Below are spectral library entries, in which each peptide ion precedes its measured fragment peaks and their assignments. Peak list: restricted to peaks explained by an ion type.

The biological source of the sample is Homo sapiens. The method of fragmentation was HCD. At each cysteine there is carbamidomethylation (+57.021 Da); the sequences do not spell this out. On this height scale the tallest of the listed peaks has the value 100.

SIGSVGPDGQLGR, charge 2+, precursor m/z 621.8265
pico 143.119 intens. 4 "int(IG-CO)",
pico 171.113 intens. 3 "int(IG)",
pico 173.129 intens. 57 "a2+",
pico 175.119 intens. 10 "y1+",
pico 201.123 intens. 19 "b2+",
pico 232.141 intens. 7 "y2+",
pico 240.134 intens. 4 "b3-H2O+",
pico 242.150 intens. 9 "int(QL)",
pico 258.145 intens. 10 "b3+",
pico 327.167 intens. 12 "b4-H2O+",
pico 345.180 intens. 4 "b4+",
pico 371.696 intens. 8 "y7++",
pico 400.206 intens. 3 "y8++",
pico 426.235 intens. 8 "b5-H2O+",
pico 501.267 intens. 10 "b6+",
pico 530.306 intens. 21 "y5+",
pico 645.334 intens. 4 "y6+",
pico 742.385 intens. 43 "y7+",
pico 799.407 intens. 100 "y8+",
pico 898.478 intens. 25 "y9+",
pico 985.504 intens. 8 "y10+",
pico 1042.529 intens. 51 "y11+"
P(correct): 99%

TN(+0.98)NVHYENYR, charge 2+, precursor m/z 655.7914
pico 136.076 intens. 12 "Imm-Y",
pico 158.092 intens. 7 "y1-NH3+",
pico 175.119 intens. 28 "y1+",
pico 199.072 intens. 6 "b2-H2O+",
pico 202.083 intens. 4 "int(N(+0.98)N-CO)",
pico 217.082 intens. 11 "b2+",
pico 230.077 intens. 16 "int(N(+0.98)N)",
pico 237.135 intens. 8 "int(VH)",
pico 273.135 intens. 7 "int(HY-CO)",
pico 301.130 intens. 11 "int(HY)",
pico 303.131 intens. 4 "a3+",
pico 313.115 intens. 9 "b3-H2O+",
pico 314.099 intens. 7 "b3-NH3+",
pico 321.157 intens. 6 "y2-NH3+",
pico 331.125 intens. 32 "b3+",
pico 338.182 intens. 6 "y2+",
pico 351.179 intens. 4 "int(NVH)",
pico 402.199 intens. 12 "a4+",
pico 407.155 intens. 4 "int(YEN)",
pico 430.194 intens. 4 "b4+",
pico 435.198 intens. 6 "y3-NH3+",
pico 441.199 intens. 58 "y6++",
pico 452.225 intens. 18 "y3+",
pico 466.205 intens. 5 "int(N(+0.98)NVH)",
pico 490.733 intens. 8 "y7++",
pico 539.261 intens. 9 "a5+",
pico 547.754 intens. 6 "y8++",
pico 549.244 intens. 4 "b5-H2O+",
pico 567.252 intens. 5 "b5+",
pico 581.268 intens. 34 "y4+",
pico 605.269 intens. 7 "y9++",
pico 727.305 intens. 6 "y5-NH3+",
pico 744.332 intens. 100 "y5+",
pico 864.367 intens. 9 "y6-NH3+",
pico 881.391 intens. 81 "y6+",
pico 980.459 intens. 20 "y7+",
pico 1094.501 intens. 7 "y8+"
P(correct): 99%